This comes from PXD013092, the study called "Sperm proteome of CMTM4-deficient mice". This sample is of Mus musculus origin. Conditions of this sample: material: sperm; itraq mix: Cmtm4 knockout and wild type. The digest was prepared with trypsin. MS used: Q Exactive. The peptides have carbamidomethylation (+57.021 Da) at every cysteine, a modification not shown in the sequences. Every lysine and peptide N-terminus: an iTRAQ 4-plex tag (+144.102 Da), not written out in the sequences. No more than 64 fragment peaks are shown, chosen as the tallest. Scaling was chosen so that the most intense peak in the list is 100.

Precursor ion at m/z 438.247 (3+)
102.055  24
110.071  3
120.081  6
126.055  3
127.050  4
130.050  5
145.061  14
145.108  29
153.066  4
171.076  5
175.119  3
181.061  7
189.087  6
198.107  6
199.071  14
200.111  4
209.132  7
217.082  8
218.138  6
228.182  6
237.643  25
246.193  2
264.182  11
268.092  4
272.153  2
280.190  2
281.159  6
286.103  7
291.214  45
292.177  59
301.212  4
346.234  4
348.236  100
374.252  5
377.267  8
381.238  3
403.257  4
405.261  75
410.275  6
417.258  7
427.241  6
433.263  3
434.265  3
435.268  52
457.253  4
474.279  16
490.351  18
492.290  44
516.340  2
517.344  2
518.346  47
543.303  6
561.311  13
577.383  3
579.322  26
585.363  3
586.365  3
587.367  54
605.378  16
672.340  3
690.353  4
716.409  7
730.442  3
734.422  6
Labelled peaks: 291.214 -> y1 | 348.236 -> y2 | 435.268 -> y3 | 218.138 -> y3++ | 492.290 -> y4 | 579.322 -> y5 | 292.177 -> b1 | 405.261 -> b2 | 518.346 -> b3 | 605.378 -> b4 | 734.422 -> b5 | 417.258 -> y3-H2O | 209.132 -> y3-H2O++ | 474.279 -> y4-H2O | 237.643 -> y4-H2O++ | 561.311 -> y5-H2O | 281.159 -> y5-H2O++ | 690.353 -> y6-H2O | 587.367 -> b4-H2O | 716.409 -> b5-H2O | 264.182 -> a1 | 377.267 -> a2 | 490.351 -> a3 | 577.383 -> a4 | 127.050 -> internal-SG-H2O | 145.061 -> internal-SG | 189.087 -> internal-SE-CO | 199.071 -> internal-SE-H2O | 217.082 -> internal-SE | 102.055 -> imm(E) | 120.081 -> imm(F) | 145.108 -> whole tag
Leading candidate: FLLSESGSGK - very likely
Formula: C53[13C]6H97N13[15N]2O18 | Calculated monoisotopic mass: 1311.7278 Da | Intensity explained: 86% | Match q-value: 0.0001 | Protein match: Hexokinase-1 (Hk1, P17710) | Protein positions: 498-507 | Taxon: Mus musculus